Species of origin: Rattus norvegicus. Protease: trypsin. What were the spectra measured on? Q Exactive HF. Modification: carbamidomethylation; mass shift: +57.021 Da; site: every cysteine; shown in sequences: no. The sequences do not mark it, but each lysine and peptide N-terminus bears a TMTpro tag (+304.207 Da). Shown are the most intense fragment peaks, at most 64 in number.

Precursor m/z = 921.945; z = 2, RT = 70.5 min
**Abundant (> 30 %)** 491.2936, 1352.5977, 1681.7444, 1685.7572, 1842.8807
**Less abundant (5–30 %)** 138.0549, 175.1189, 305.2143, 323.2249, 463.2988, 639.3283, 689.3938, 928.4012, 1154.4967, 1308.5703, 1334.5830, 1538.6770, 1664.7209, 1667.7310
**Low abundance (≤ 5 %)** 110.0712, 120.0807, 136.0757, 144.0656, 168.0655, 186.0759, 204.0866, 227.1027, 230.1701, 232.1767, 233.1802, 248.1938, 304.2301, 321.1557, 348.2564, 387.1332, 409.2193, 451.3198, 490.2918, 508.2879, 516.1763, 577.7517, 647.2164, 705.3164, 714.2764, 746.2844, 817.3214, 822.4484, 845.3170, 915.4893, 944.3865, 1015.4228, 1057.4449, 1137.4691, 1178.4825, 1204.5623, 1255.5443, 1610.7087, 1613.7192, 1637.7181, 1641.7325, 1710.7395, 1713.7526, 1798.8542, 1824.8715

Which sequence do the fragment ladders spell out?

The precursor at m/z 921.945, charge 2+, has a neutral mass of 1841.875 Da.

y ladder (C-terminus first), start = water + proton (19.018):
y1 175.1189: +156.1011 = R
y3 409.2193: +234.1004 = a gap (could be A + Y, or F + S, or H + P, in either order)
y4 508.2879: +99.0686 = V
y5 639.3283: +131.0404 = M
y7 928.4012: +289.0729 = a gap (could be C(+57.02) + E, in either order)
y8 1057.4449: +129.0437 = E
y9 1154.4967: +97.0518 = P
y10 1255.5443: +101.0476 = T
y11 1352.5977: +97.0534 = P
Final y -> MH+: 490.29 = W with the terminal +304.21

b series (read from the N-terminus; start 1.007, a proton):
b1 491.2936: +490.2863 = W with the terminal +304.21
b3 689.3938: +198.1002 = a gap (could be P + T, in either order)
b5 915.4893: +226.0955 = a gap (could be E + P, in either order)
b7 1204.5623: +289.0730 = a gap (could be C(+57.02) + E, in either order)

That gives WPTPE(289.0730 Da)MV(234.1004 Da)R; these steps do not settle the rest.

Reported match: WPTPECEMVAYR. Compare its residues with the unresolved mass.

289.0730 Da is C(cam)E, whose residues add up to 289.073.
234.1004 Da is AY, whose residues add up to 234.100.
The whole peptide comes to 1841.877 Da, against 1841.875 measured.

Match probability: 99%
Identified fragments:
Imm-Y	136.0757
y1	175.1189
internal PE	227.1027
tag ion	305.2143
y2-17	321.1557
internal PEC	387.1332
y3	409.2193
a1	463.2988
b1	491.2936
y4	508.2879
internal PECE	516.1763
y9^2+	577.7517
y5	639.3283
internal PECEM	647.2164
b3	689.3938
internal PTPECE	714.2764
internal PECEMV	746.2844
b5	915.4893
y7	928.4012
y8	1057.4449
y9-17	1137.4691
y9	1154.4967
b7	1204.5623
y10	1255.5443
y11-18	1334.5830
y11	1352.5977
prec	1842.8807